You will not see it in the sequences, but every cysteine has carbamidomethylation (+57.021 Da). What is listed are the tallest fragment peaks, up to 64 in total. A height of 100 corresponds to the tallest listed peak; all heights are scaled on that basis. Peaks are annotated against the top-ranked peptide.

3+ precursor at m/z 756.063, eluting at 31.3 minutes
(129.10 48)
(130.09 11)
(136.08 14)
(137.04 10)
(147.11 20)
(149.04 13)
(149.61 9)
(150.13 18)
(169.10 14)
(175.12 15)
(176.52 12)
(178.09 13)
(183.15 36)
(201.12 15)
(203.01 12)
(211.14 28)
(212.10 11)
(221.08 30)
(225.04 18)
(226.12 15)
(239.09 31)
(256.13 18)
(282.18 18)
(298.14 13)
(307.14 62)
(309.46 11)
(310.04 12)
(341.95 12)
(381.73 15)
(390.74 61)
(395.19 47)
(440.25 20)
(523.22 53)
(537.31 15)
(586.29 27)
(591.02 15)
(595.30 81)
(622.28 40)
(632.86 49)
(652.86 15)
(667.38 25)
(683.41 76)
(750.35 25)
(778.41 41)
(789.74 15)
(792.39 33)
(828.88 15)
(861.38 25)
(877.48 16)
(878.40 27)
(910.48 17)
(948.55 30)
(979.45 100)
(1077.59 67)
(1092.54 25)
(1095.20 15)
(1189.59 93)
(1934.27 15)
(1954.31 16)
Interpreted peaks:
147.11	y1 +K
307.14	y2 +C
523.22	y4 +SE
622.28	y5 +V
750.35	y6 +Q
878.40	y7 +Q
979.45	y8 +T
1092.54	y9 +L
1189.59	y10 +P
595.30	y10²⁺
792.39	y14²⁺
201.12	b2 +LS
683.41	b7
390.74	b8²⁺ +P
948.55	b10 +PA
1077.59	b11 +E
129.10	y1-H2O
130.09	y1-NH3
861.38	y7-NH3
586.29	y10-H2O²⁺
282.18	b3-H2O
381.73	b8-H2O²⁺
169.10	int(AP)
183.15	int(PL-CO)
211.14	int(PL)
256.13	int(PSA)
298.14	int(PAE)
395.19	int(PPAE)
440.25	int(PLTQ)
667.38	int(PLTQQV)
Sequence: LSVKPSAPPAEPLTQQVSECK
Confidence: 99%
Modified residues: only the fixed ones | Chemical formula: C98H164N26O33S | Bonds covered: 13 of 20 | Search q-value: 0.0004 | Observed mass: 2265.167 Da

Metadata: The peptides result from digestion with trypsin. Measurements were performed with Orbitrap Fusion as the instrument.